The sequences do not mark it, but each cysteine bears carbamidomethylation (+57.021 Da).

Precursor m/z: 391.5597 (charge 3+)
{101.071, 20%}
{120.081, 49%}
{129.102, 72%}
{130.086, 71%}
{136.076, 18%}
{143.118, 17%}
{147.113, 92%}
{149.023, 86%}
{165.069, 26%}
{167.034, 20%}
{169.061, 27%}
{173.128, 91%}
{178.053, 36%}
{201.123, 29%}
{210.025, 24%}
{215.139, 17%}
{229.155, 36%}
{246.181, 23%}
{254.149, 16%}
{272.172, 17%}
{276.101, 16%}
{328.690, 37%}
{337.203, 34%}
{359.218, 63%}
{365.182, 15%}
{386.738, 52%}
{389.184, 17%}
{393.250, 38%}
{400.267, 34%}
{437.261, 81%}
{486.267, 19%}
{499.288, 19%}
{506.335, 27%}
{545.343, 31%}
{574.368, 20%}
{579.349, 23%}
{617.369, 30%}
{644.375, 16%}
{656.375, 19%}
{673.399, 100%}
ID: EGLTVQERLK
Confidence: firm
Monoisotopic mass: 1171.6561 Da; Cleavages seen: 5 of 9; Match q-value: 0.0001; Protein match: Isoform 2 of Myosin phosphatase Rho-interacting protein (MPRIP, Q6WCQ1-2); Organism: Homo sapiens; Order taken from the database: E1-L3, E7-L9
Labelled peaks:
101.071 → immonium Q
129.102 → y1-H2O
130.086 → y1-NH3
147.113 → y1
169.061 → b2-H2O
328.690 → y5-NH3++
337.203 → y5++
386.738 → y6++
437.261 → y7++
545.343 → y4
656.375 → y5-NH3
673.399 → y5

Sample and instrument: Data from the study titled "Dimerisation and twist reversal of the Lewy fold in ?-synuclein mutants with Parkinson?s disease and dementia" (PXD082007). Sampled organism(s): Homo sapiens. Sample conditions: material: brain; extract: sarkosyl-insoluble fraction; method: label-free LC-MS/MS, Q Exactive Plus. Peptides were generated by digestion with trypsin. Dissociation method: HCD.